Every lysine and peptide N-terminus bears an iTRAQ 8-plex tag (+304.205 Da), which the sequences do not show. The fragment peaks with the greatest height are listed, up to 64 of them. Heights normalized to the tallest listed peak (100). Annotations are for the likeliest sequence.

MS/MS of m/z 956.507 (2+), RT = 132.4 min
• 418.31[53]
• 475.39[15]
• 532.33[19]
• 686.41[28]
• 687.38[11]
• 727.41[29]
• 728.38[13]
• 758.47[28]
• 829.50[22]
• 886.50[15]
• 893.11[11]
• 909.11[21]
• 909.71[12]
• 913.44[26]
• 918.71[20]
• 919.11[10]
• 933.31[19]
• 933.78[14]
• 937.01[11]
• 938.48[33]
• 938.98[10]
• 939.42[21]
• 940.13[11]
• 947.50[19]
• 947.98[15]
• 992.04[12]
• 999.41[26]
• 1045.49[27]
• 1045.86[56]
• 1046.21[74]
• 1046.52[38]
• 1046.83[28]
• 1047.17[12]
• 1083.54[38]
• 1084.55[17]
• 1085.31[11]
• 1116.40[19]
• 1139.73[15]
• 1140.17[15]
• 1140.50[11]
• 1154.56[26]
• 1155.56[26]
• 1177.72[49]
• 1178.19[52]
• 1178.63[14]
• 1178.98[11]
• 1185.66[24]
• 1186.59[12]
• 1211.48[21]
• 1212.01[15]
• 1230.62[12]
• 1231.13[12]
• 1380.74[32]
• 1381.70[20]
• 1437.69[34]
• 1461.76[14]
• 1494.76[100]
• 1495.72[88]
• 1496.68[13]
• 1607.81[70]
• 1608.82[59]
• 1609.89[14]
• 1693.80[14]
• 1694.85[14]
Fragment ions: b1+ = 418.31 | b2+ = 475.39 | b3+ = 532.33 | y5+ = 727.41 | y5+ 13C = 728.38 | b5+ = 758.47 | b6+ = 829.50 | b7+ = 886.50 | y7+ = 913.44 | parent-H2O++ = 947.50 | y9+ = 1083.54 | y9+ 13C = 1084.55 | y10+ = 1154.56 | b10+ = 1185.66 | b10+ 13C = 1186.59 | y12+ = 1380.74 | y12+ 13C = 1381.70 | y13+ = 1437.69 | b12+ = 1461.76 | y14+ = 1494.76 | y14+ 13C = 1495.72
Match: LGGPEAGLGEYLFER
Certainty: secure
PTMs: only the fixed ones
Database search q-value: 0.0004
Protein match: Ferritin light chain (FTL, P02792)
Neutral mass: 1910.999 Da
Order not fixed by the main ion series: P4-E5, G9-E10, Y11-L12, F13-R15

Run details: Biological source: Homo sapiens. Conditions of this sample: material: brain frontal lobe extract; clinical group: non-dementia postmortem; extract: streptavidin affinity capture eluate with biotinylated somatostatin peptide baits; mixed baits: SST28, SST14, SST14Δ7–10 control. Proteins were subjected to digestion with trypsin. Fragment spectra were generated by CID and measured on Orbitrap Fusion ETD. Fragment tolerance: 0.5 m/z.